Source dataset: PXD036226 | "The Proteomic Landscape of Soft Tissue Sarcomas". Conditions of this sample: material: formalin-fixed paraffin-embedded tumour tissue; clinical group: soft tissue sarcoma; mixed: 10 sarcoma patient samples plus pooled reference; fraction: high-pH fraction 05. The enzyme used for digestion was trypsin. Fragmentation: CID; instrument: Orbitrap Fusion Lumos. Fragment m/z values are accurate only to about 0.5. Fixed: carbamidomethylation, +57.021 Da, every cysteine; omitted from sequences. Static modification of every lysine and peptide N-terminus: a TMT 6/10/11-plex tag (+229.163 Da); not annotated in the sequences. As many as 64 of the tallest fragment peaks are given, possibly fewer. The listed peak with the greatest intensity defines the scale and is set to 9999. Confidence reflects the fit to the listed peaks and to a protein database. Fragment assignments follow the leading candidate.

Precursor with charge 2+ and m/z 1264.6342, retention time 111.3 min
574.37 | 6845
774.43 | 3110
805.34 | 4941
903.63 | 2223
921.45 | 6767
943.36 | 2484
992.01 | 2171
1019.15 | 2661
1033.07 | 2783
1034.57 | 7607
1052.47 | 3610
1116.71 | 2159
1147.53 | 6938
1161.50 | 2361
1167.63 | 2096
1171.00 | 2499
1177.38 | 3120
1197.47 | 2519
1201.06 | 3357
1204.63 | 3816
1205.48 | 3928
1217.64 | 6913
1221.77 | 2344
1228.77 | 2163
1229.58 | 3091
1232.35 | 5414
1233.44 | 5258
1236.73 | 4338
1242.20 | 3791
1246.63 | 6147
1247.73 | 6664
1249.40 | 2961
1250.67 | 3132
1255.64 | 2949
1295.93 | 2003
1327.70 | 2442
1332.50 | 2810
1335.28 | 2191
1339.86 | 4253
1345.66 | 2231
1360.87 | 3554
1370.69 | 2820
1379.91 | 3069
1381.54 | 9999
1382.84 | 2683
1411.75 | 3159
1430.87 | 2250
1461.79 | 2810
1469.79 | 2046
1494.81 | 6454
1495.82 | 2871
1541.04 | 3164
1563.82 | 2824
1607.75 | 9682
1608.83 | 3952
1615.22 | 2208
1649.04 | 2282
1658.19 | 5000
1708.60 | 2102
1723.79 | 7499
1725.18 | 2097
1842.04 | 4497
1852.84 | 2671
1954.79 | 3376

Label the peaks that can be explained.
y7 (805.34) | y12 (1381.54) | y13 +L (1494.81) | y14 +I (1607.75) | y17 +ISF (1954.79) | b3 +NTE (574.37) | b5 +IS (774.43) | b6 +F (921.45) | b7 +I (1034.57) | b8 +L (1147.53) | b9 +G (1204.63) | b11 +QE (1461.79) | b13 +FD (1723.79) | b14 +E (1852.84) | p-H2O^2+ (1255.64) | y13 M+1 (1495.82)

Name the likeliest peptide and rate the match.
NTEISFILGQEFDEVTADDR 99%